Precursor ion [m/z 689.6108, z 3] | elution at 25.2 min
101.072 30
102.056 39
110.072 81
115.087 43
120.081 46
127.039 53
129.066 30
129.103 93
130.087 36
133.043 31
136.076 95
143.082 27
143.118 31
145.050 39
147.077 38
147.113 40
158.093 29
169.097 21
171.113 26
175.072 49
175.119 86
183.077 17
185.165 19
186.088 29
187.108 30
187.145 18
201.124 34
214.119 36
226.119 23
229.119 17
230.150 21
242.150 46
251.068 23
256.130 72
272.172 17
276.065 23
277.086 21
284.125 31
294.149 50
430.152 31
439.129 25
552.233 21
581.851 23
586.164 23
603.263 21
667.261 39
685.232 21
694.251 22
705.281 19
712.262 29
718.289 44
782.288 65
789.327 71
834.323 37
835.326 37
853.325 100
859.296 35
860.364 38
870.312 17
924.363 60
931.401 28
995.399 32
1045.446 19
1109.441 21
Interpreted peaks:
| m/z | ion |
|---|---|
| 147.113 | y1 |
| 294.149 | y2 |
| 552.233 | y4 |
| 667.261 | y5 |
| 782.288 | y6 |
| 853.325 | y7 |
| 924.363 | y8 |
| 995.399 | y9 |
| 1109.441 | y10 |
| 175.072 | b2 |
| 712.262 | b6 |
| 859.296 | b7 |
| 129.103 | y1-H2O |
| 130.087 | y1-NH3 |
| 230.150 | y2-CH4SO |
| 603.263 | y5-CH4SO |
| 718.289 | y6-CH4SO |
| 789.327 | y7-CH4SO |
| 860.364 | y8-CH4SO |
| 931.401 | y9-CH4SO |
| 1045.446 | y10-CH4SO |
| 256.130 | b3-H2O |
| 694.251 | b6-H2O |
| 147.077 | a2 |
| 214.119 | internal AAA |
| 439.129 | internal C(+57.02)DY |
| 586.164 | internal C(+57.02)DYM(+15.99) |
| 102.056 | immonium E |
| 133.043 | immonium C(cam) |
| 136.076 | immonium Y |
Shortlist:
- SSVC(+57.02)DYM(+15.99)VNAAADDEEM(+15.99)K - 99%
Calculated mass: 2065.7915 Da | Mass error: +9.2 ppm | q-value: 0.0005 | Measured neutral mass: 2065.811 Da

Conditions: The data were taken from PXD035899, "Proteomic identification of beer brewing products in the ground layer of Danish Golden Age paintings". Sample details: material: painting ground layer (canvas). Protease: trypsin. The instrument in this experiment was Q Exactive HF; ions were fragmented by HCD.